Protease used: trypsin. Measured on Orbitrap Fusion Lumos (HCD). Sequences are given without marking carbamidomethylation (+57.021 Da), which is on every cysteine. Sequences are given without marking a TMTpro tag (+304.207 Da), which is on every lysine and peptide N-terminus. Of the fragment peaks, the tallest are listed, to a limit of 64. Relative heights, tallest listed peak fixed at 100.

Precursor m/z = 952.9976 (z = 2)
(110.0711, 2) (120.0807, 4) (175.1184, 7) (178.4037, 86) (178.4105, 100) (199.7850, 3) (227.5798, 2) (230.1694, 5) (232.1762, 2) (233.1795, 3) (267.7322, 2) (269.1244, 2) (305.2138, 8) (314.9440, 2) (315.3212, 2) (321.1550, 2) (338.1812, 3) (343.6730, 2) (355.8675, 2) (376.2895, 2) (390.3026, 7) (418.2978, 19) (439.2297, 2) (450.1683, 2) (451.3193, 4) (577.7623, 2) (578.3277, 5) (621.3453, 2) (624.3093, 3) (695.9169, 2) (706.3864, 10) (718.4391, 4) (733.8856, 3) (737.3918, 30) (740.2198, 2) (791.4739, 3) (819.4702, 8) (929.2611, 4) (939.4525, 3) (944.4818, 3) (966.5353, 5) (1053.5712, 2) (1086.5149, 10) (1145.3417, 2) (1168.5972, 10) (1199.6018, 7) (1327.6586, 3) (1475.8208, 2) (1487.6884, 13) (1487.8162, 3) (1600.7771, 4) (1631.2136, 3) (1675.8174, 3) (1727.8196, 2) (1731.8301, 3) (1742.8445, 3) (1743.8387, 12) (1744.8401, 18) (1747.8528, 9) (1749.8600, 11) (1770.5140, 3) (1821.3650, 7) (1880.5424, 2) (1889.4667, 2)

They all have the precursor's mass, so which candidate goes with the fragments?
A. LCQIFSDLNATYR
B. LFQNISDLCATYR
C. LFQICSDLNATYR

It is A, LCQIFSDLNATYR. b and y ions matched to peaks: 17 for A, 5 for B and 11 for C.

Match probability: 99%
Fragment annotation:
  737.3918 y6
  418.2978 b1
  1487.6884 y12
  1086.5149 y9
  1168.5972 b7
  706.3864 b3
  819.4702 b4
  305.2138 cleaved tag
  1199.6018 y10
  390.3026 a1
  175.1184 y1
  966.5353 b5
  578.3277 b2
  120.0807 imm F
  939.4525 y8
  791.4739 a4
  624.3093 y5
  338.1812 y2
  1327.6586 y11
  944.4818 precursor-NH3++
  439.2297 y3
  321.1550 y2-NH3
  1053.5712 b6